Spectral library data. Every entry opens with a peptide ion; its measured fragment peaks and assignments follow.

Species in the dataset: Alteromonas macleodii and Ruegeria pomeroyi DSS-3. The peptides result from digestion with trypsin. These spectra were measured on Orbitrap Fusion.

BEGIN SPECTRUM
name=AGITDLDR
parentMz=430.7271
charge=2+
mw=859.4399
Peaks
157.13   5%
158.09   6% = y1-NH3+
159.08   2%
171.11   4% = int GI
173.13   3%
175.12   41% = y1+
183.11   1%
185.13   4%
185.16   1%
187.07   2%
187.14   4% = int IT-CO
189.12   2%
197.13   2% = int IT-H2O
198.12   3%
201.12   7% = int DL-CO
204.13   2%
214.15   2% = a3+
215.14   8% = int IT
217.08   5% = int TD
226.12   8%
229.12   4% = int DL
242.15   4% = b3+
243.13   4%
245.12   2%
254.15   3% = int GIT-H2O
255.11   1%
262.15   24%
272.16   5% = int GIT
273.12   8% = y2-NH3+
290.15   5% = y2+
325.19   1% = b4-H2O+
330.17   2% = int ITD
343.20   3% = b4+
373.19   2%
374.23   6%
377.17   3%
386.20   9% = y3-NH3+
402.25   2%
403.23   45% = y3+
445.19   1% = int TDLD
473.28   6%
474.29   6%
490.26   4%
501.23   2% = y4-NH3+
518.26   33% = y4+
575.28   5%
584.27   1%
585.34   1%
587.37   2%
601.29   3% = y5-H2O+
602.28   4% = y5-NH3+
617.35   3%
619.30   100% = y5+
629.29   4%
637.33   15%
673.40   4%
674.40   11%
732.39   7% = y6+
745.44   4%
747.37   2%
748.36   6%
765.39   8%
771.40   2% = y7-H2O+
789.41   15% = y7+
END SPECTRUM
Confidence in the match: 0.99

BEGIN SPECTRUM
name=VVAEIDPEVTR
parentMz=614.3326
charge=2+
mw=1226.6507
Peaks
153.10   6%
155.08   8%
158.09   4% = y1-NH3+
169.13   6%
171.11   6% = int VA
171.15   50% = a2+
173.09   8% = int AE-CO
175.12   16% = y1+
186.12   5%
197.13   6%
199.14   33% = b2+
201.09   16% = int AE
201.11   6%
208.10   4%
212.10   4%
213.09   5% = int DP
219.15   17%
223.11   5%
225.12   9%
227.10   6% = int PE
228.13   5%
233.09   5%
235.14   6%
242.15   13%
247.14   9%
249.16   5%
270.11   4%
270.18   10% = b3+
276.17   5% = y2+
299.17   4%
300.15   5% = int VAE
301.17   4% = y5++
315.20   10%
375.24   5% = y3+
399.22   4% = b4+
545.28   7%
548.31   12%
549.31   9%
584.30   4% = y5-NH3+
588.35   4%
601.33   100% = y5+
643.34   6%
663.30   5%
675.34   4%
713.39   5%
716.36   18% = y6+
730.41   7%
781.42   4%
799.37   7%
829.45   17% = y7+
869.46   6%
883.39   14%
912.45   5%
930.53   4%
952.49   7% = b9+
958.48   12% = y8+
960.54   6%
969.54   4%
982.45   14%
987.55   30%
998.57   6%
1029.52   37% = y9+
1095.60   7%
1098.58   5%
END SPECTRUM
Confidence in the match: 0.99

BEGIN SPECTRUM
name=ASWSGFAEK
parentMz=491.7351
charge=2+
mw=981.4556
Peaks
159.08   17% = b2+
159.09   100% = immonium W
170.06   14%
175.12   8%
177.10   3% = int GF-CO
185.16   4%
187.09   12%
191.12   3% = int FA-CO
199.18   38%
201.09   6% = int AE
205.10   5% = int GF
211.09   3%
217.10   5%
219.11   3% = int FA
227.18   12%
229.10   3%
235.11   6%
240.13   6%
244.09   2%
246.12   19% = int SW-CO
256.11   5% = int SW-H2O
257.09   5%
258.14   15% = y2-H2O+
263.10   7%
274.12   15% = int SW
276.13   4% = int GFA
276.16   15% = y2+
286.15   4%
292.13   16% = int SGF
327.15   7% = b3-H2O+
334.14   2%
345.16   4% = b3+
347.19   23% = y3+
348.15   2% = int FAE
363.17   9% = int SGFA
365.19   3%
390.19   3%
395.18   2%
404.19   17% = y7-NH3++
405.18   3% = int GFAE
433.19   3%
450.21   2%
464.21   3%
466.23   5%
473.28   19%
474.20   3%
494.26   9% = y4+
504.22   2%
551.28   30% = y5+
579.32   2%
588.31   5%
620.30   5% = y6-H2O+
638.31   81% = y6+
645.33   25%
650.36   3%
678.30   3%
721.39   6%
758.41   59%
806.38   2% = y7-H2O+
807.37   3% = y7-NH3+
824.39   23% = y7+
836.42   4%
871.50   3%
911.42   7% = y8+
END SPECTRUM
Confidence in the match: 0.99